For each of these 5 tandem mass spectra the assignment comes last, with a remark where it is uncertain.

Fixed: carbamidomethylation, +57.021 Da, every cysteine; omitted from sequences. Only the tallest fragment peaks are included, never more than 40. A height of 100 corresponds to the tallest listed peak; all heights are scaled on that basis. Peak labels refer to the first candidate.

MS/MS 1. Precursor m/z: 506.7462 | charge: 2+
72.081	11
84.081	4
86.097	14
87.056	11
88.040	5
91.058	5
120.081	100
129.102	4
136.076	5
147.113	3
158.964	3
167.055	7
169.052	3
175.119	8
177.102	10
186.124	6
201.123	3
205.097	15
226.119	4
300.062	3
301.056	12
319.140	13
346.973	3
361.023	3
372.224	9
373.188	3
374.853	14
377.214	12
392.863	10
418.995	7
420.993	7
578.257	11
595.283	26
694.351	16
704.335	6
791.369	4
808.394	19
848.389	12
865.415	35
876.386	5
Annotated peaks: 175.119 (y1), 377.214 (y3), 595.283 (y4), 694.351 (y5), 808.394 (y6), 865.415 (y7), 205.097 (b2), 319.140 (b3), 578.257 (y4-17), 791.369 (y6-17), 848.389 (y7-17), 177.102 (a2), 72.081 (V immonium), 87.056 (N immonium), 120.081 (F immonium)
Suggested sequence: FGNVW(+31.99)TTR (very likely)
Mods: dioxidation on W5

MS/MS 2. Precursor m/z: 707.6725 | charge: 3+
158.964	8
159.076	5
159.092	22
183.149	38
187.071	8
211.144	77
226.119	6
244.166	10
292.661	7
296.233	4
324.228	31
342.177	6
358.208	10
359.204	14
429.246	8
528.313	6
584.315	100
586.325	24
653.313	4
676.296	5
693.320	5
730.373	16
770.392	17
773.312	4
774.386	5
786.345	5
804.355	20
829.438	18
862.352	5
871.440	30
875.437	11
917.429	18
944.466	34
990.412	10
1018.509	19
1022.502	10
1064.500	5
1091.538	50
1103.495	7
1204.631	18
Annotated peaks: 359.204 (y3), 584.315 (y5), 292.661 (y5^2+), 770.392 (y6), 871.440 (y7), 1018.509 (y8), 187.071 (b2), 862.352 (b9), 990.412 (b10), 1103.495 (b11), 342.177 (y3-17), 773.312 (b8-18), 159.076 (a2), 159.092 (W immonium)
Suggested sequence: ADPN(+0.98)GSFTAQIFTWPQPSR (likely)

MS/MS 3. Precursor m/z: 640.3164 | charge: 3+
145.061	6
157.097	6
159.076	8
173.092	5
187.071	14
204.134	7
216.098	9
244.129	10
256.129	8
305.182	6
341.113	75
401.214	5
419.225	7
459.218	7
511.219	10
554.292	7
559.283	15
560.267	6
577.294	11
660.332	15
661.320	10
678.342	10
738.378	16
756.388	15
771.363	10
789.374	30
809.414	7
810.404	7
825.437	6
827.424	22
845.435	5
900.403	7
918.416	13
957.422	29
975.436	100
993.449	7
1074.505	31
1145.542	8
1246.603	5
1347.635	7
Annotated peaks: none made
Suggested sequence: no confident match

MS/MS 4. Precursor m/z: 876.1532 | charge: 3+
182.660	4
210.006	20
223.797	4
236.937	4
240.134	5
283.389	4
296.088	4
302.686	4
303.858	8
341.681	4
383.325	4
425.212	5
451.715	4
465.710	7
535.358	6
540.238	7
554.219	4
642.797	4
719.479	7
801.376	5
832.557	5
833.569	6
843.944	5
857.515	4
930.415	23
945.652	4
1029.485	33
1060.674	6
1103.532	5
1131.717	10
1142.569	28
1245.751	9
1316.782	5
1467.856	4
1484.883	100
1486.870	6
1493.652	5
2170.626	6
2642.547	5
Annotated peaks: 535.358 (y4), 719.479 (y6), 832.557 (y7), 945.652 (y8), 1060.674 (y9), 1131.717 (y10), 1245.751 (y11), 1316.782 (y12), 1484.883 (y14), 801.376 (b8), 930.415 (b9), 465.710 (b9^2+), 1029.485 (b10), 1142.569 (b11), 1467.856 (y14-17), 240.134 (int. PAA), 425.212 (int. PAANA), 540.238 (int. PAANAD)
Suggested sequence: TKEN(+0.98)GGNVEVIPAANADILALFLKK (likely); or TKENGGN(+0.98)VEVIPAANADILALFLKK (long shot)
The fragments leave the site open.

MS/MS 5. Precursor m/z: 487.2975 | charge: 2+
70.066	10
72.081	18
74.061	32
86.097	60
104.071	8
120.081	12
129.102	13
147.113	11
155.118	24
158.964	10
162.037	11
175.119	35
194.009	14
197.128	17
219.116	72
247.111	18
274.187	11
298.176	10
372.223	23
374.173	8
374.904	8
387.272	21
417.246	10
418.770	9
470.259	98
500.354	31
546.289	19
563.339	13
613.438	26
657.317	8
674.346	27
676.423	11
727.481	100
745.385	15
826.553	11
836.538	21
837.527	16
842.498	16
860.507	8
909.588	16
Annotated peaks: 175.119 (y1), 274.187 (y2), 387.272 (y3), 500.354 (y4), 613.438 (y5), 727.481 (y6), 826.553 (y7), 247.111 (b2), 219.116 (a2), 72.081 (V immonium), 86.097 (L/I immonium)
Suggested sequence: M(+15.99)VNLLLVR (near certain)
Mods: oxidation on M1; Specificity: one end was not made by the enzyme

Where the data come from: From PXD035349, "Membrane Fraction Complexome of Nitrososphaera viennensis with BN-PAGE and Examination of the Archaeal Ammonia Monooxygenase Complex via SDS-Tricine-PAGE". The sample comes from Nitrososphaera viennensis EN76. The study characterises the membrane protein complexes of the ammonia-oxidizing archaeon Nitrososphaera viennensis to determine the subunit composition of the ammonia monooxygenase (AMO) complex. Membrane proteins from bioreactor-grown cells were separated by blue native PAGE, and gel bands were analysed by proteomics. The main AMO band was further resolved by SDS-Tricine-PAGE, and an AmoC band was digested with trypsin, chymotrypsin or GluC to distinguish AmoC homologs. Enzyme: trypsin. Spectrometer: Q Exactive HF. The software merged each recognised isotope cluster into one peak at charge 1.